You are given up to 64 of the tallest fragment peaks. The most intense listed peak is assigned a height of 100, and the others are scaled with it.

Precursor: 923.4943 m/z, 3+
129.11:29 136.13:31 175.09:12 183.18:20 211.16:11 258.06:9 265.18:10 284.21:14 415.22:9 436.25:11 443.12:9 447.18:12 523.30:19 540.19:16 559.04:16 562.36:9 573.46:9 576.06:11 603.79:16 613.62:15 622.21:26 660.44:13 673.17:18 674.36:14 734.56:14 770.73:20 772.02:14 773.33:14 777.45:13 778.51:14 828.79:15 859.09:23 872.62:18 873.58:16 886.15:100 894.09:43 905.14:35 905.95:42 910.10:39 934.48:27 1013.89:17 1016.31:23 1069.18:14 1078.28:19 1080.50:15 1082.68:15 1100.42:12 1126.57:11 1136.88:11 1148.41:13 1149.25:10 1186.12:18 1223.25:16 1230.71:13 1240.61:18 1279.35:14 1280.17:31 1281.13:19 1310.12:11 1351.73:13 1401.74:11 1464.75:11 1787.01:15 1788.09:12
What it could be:
1. LPPGEYIIVPSTFEPHKEADFIIR (probable, 90%)
Formula: C131H198N30O36
Monoisotopic mass: 2767.4585 Da
Share of listed intensity explained: 28%
Protein's organism: Xenopus laevis
Precursor neutral mass: 2767.461 Da
Order taken from the database: P3-V9, P10-E14, P15-E18, A19-I23
Marked peaks:
129.11 29 unknown
136.13 31 imm Y
175.09 12 y1
183.18 20 a2 or b4^2
211.16 11 b2
258.06 9 unknown
265.18 10 unknown
284.21 14 unknown
415.22 9 unknown
436.25 11 unknown
443.12 9 unknown
447.18 12 unknown
523.30 19 unknown
540.19 16 unknown
559.04 16 unknown
562.36 9 unknown
573.46 9 unknown
576.06 11 unknown
603.79 16 unknown
613.62 15 y10^2
622.21 26 unknown
660.44 13 unknown
673.17 18 unknown
674.36 14 unknown
734.56 14 y6
770.73 20 unknown
772.02 14 unknown
773.33 14 unknown
777.45 13 unknown
778.51 14 unknown
828.79 15 unknown
859.09 23 unknown
872.62 18 unknown
873.58 16 unknown
886.15 100 y23^3
894.09 43 y15^2
905.14 35 unknown
905.95 42 unknown
910.10 39 unknown
934.48 27 y16-H2O^2
1013.89 17 unknown
1016.31 23 unknown
1069.18 14 unknown
1078.28 19 unknown
1080.50 15 unknown
1082.68 15 unknown
1100.42 12 unknown
1126.57 11 unknown
1136.88 11 unknown
1148.41 13 unknown
1149.25 10 unknown
1186.12 18 unknown
1223.25 16 unknown
1230.71 13 unknown
1240.61 18 unknown
1279.35 14 unknown
1280.17 31 y22^2
1281.13 19 unknown
1310.12 11 unknown
1351.73 13 unknown
1401.74 11 unknown
1464.75 11 unknown
1787.01 15 y15
1788.09 12 y15+i

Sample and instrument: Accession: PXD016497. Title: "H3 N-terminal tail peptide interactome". Sample source (organism): Xenopus laevis. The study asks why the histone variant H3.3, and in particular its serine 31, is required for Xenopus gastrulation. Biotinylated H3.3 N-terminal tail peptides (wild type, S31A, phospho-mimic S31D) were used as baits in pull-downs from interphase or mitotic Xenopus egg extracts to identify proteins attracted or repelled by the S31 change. The sample: material: egg extract; extract: biotinylated H3.3 N-terminal tail peptide pull-down, streptavidin beads. The proteins underwent trypsin digestion. Measured on Orbitrap Fusion (HCD). The fragment scans are low resolution (about ±0.5 m/z).